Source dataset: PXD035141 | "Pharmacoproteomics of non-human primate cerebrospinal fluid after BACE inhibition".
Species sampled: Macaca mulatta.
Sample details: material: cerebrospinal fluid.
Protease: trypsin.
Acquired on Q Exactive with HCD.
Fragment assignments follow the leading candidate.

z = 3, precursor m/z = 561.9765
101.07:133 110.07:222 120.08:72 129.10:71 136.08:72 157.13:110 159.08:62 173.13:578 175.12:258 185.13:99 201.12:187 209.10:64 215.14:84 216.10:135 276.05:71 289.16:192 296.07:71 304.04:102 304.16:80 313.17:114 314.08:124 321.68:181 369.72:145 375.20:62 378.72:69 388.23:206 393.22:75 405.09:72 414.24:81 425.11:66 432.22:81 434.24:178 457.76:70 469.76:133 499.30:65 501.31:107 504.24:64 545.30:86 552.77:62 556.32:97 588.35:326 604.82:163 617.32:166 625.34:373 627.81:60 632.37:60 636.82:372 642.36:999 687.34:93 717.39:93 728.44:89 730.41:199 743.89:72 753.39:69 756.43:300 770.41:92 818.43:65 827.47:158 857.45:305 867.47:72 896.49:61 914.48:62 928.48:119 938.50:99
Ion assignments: immonium Q (101.07), int. LA-CO (157.13), int. AS (159.08), int. TV-CO (173.13), y1 (175.12), int. LA (185.13), int. TV (201.12), int. SQ (216.10), y2 (304.16), b7-H2O++ (313.17), y5++ (321.68), b8-H2O++ (369.72), b8++ (378.72), b9++ (414.24), y3 (432.22), b5 (499.30), y4 (545.30), b6 (556.32), b7-H2O (625.34), y5 (642.36), a8 (728.44), y6-NH3 (753.39), b8 (756.43), y6 (770.41), b9 (827.47), y7 (857.45), b10-H2O (896.49), y8 (928.48)
Best match: RAATVGSLASQPLQER (prob. 0.99)
Formula: C70H122N24O24; Calculated monoisotopic mass: 1682.9064 Da; Precursor error: +0.8 ppm; Share of listed intensity explained: 55%; Backbone bonds with an ion: 10 of 15; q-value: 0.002; Source protein: Apolipoprotein E (APOE, Q28502); Neutral mass: 1682.908 Da; Peptide ends: one end was not made by the enzyme